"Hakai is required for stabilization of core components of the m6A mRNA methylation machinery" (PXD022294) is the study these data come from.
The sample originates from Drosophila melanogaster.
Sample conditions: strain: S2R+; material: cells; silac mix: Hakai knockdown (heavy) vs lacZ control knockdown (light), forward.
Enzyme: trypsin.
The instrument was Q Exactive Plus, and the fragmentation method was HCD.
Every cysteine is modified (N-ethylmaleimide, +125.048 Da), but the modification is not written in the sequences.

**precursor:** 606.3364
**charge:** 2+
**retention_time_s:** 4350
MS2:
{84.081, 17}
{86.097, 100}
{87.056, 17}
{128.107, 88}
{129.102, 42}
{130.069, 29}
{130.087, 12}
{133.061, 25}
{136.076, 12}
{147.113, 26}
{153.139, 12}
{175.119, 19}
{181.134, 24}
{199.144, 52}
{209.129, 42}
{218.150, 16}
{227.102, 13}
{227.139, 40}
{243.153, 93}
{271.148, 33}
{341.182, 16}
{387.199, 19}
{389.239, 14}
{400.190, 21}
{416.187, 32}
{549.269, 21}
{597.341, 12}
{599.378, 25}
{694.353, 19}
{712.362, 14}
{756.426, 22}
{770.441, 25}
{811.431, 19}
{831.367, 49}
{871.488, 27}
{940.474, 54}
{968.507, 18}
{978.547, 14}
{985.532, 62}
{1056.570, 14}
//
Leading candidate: [+42.0106]-LANTGNPIIEK
Conf.: moderate
Neutral mass: 1210.658 Da
Fragment ions: 86.097 -> L/I immonium; 128.107 -> a1; 985.532 -> y9; 199.144 -> a2; 129.102 -> y1-H2O; 209.129 -> b2-H2O; 227.139 -> b2; 871.488 -> y8; 147.113 -> y1; 770.441 -> y7; 599.378 -> y5; 968.507 -> y9-NH3; 84.081 -> K-NH3 immonium; 87.056 -> N immonium; 341.182 -> b3; 389.239 -> y3; 1056.570 -> y10; 130.087 -> y1-NH3